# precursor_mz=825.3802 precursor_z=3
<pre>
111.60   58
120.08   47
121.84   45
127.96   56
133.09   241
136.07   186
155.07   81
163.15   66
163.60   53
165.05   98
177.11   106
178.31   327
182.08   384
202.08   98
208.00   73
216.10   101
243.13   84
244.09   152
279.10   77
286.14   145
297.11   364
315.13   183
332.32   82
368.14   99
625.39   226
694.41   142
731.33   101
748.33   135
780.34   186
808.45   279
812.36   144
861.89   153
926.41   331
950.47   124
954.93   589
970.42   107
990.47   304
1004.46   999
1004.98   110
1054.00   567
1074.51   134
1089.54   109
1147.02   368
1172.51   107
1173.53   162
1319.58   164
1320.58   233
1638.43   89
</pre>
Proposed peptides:
1. NEAVDMTHLAEFHQVEGVVADY, probability 99%
PTMs: none
Elemental formula: C108H160N28O37S
Theoretical neutral mass: 2473.1220 Da
Error: -1.3 ppm
Bond coverage: 11 of 21
Termini: one end was not made by the enzyme
Peak labels: {"120.08": "F immonium", "136.07": "Y immonium", "182.08": "y1", "216.10": "a2", "244.09": "b2", "279.10": "y2-H2O", "286.14": "int. AVD", "297.11": "y2", "315.13": "b3", "368.14": "y3", "748.33": "b13²⁺", "812.36": "b14²⁺", "861.89": "b15²⁺", "926.41": "b16²⁺", "954.93": "b17²⁺", "1004.46": "b18²⁺", "1054.00": "b19²⁺", "1147.02": "b21²⁺"}

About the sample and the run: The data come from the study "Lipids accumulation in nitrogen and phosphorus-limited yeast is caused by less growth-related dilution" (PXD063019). Species listed for the study: Yarrowia lipolytica and Rhodotorula toruloides. Conditions of this sample: strain: IFO0880; material: cells; method: label-free data-dependent acquisition, Orbitrap Fusion Lumos. The proteins underwent trypsin digestion. Fragmentation method: HCD.